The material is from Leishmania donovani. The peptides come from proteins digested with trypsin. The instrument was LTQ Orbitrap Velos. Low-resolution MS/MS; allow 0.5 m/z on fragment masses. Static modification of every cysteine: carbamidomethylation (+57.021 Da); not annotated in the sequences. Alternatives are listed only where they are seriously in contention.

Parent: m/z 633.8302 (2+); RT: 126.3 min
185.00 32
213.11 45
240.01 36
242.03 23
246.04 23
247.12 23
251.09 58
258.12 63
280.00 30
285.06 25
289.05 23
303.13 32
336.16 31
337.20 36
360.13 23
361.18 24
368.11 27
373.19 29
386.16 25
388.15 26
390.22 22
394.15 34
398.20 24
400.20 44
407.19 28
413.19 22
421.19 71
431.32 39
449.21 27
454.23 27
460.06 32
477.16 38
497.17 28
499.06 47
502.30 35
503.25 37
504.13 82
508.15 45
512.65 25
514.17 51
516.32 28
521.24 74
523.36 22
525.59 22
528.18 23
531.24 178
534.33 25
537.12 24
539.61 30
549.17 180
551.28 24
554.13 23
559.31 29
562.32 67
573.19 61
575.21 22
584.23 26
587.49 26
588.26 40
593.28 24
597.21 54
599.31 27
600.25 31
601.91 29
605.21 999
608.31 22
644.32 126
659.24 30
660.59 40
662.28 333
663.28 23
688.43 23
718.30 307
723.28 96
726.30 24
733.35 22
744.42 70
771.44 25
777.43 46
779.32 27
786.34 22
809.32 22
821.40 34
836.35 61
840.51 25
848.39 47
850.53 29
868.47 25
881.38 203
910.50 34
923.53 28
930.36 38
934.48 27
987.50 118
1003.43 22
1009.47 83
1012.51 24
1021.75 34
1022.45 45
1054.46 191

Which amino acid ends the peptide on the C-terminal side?
Arginine, i.e. R.

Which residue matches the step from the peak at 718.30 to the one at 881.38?
The gap comes to 163.08. The residue that fits is tyrosine (Y), residue mass 163.06.

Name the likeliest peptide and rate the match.
SGIQYIPFGER - confident

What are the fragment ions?
361.18,y3
508.15,y4
605.21,y5
718.30,y6
881.38,y7
1009.47,y8
258.12,b3
386.16,b4
549.17,b5
662.28,b6
588.26,y5-NH3
240.01,b3-H2O
368.11,b4-H2O
531.24,b5-H2O
644.32,b6-H2O
663.28,b6 iso1

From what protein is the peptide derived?
1-alkyl-2-acetylglycerophosphocholine esterase (CGC20_15200, A0A3Q8IPQ3), residues 97 to 107.

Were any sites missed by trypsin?
There are none.

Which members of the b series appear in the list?
b3, b4, b5 and b6.

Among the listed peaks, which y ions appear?
y3, y4, y5, y6, y7 and y8.